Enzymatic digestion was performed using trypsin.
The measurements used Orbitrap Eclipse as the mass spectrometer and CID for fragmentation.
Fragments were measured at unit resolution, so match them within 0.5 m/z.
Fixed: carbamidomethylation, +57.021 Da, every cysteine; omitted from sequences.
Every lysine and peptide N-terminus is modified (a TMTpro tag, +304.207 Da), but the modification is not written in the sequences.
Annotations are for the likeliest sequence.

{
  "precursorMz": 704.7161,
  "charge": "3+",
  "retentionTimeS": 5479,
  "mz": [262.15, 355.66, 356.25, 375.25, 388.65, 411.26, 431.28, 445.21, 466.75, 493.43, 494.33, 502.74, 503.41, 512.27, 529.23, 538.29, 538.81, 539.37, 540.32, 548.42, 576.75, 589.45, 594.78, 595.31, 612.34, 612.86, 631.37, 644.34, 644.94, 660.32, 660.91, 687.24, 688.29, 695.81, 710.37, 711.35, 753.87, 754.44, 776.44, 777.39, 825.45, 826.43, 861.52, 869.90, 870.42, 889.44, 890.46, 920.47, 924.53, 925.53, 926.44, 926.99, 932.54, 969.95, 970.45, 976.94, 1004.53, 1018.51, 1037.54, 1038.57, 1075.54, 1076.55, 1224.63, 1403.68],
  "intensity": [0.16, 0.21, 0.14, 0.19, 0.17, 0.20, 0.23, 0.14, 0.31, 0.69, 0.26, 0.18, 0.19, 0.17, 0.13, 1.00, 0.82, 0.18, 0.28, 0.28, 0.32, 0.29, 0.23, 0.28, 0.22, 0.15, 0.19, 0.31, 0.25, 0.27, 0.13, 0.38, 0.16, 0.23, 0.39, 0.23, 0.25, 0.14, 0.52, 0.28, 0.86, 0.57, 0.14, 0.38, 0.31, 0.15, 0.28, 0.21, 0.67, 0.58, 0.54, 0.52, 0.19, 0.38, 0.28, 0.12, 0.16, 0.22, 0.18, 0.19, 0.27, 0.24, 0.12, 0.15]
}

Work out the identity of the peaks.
{"411.26": "y3+", "493.43": "b2+", "494.33": "b2+ iso1", "538.29": "b8++", "540.32": "y4+", "595.31": "b9++", "612.34": "y11++", "644.34": "b10++", "710.37": "y6+", "711.35": "y6+ iso1", "776.44": "b5+", "777.39": "b5+ iso1", "825.45": "y7+", "826.43": "y7+ iso1", "889.44": "b6+", "920.47": "b15++", "924.53": "y8+", "969.95": "b16++", "1004.53": "b7+", "1037.54": "y9+", "1075.54": "b8+"}

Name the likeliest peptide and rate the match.
STPGEIDALVDGLEHVR, 0.99

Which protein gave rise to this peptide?
cysteine desulfurase (KY5_1842c, A0A291Q4Z5), residues 398 to 414.

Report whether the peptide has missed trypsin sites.
None.